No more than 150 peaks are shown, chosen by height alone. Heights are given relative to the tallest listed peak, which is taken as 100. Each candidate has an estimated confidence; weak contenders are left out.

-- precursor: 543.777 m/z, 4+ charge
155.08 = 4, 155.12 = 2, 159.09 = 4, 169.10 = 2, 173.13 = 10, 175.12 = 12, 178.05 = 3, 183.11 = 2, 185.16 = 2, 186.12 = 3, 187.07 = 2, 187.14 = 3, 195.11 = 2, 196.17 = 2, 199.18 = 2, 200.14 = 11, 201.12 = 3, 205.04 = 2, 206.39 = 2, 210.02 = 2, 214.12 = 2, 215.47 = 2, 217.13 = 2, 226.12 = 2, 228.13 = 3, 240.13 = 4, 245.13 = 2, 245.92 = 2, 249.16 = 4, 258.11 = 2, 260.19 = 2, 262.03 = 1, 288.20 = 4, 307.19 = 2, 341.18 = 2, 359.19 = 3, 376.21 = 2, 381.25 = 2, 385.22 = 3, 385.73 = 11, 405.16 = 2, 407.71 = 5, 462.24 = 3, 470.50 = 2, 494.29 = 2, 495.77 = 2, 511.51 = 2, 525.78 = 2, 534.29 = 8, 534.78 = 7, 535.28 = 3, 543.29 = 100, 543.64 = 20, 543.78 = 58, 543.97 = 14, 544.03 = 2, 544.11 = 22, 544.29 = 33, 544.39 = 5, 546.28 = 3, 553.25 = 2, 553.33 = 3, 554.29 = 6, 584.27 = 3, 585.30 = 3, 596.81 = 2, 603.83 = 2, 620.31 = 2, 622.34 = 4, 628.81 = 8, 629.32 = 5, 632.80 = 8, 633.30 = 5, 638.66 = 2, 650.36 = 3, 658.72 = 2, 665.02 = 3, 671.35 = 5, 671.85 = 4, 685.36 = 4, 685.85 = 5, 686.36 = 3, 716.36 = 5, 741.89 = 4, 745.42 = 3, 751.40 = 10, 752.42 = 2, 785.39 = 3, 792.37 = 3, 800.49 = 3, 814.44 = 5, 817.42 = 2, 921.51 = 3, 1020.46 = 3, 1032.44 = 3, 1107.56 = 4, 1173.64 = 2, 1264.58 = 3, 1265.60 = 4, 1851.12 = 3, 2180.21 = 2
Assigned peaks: 175.12 y1 +R | 288.20 y2 +I | 546.28 y4 +EE | 745.42 y6 +AK | 1020.46 y8 +C[Carbamidomethyl]D | 584.27 y9++ +F | 1264.58 y10 +P | 632.80 y10++ | 817.42 y14++ | 155.08 b2 +PG | 633.30 y10++ isotope
ID: PGPATDAGKIPFC[Carbamidomethyl]DAKEEIR
Confidence: very likely
Monoisotopic mass: 2171.0681 Da; Explained intensity: 8%; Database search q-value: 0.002

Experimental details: Organisms in this study: Homo sapiens and Mus musculus. For digestion, trypsin was used. MS instrument: Q Exactive.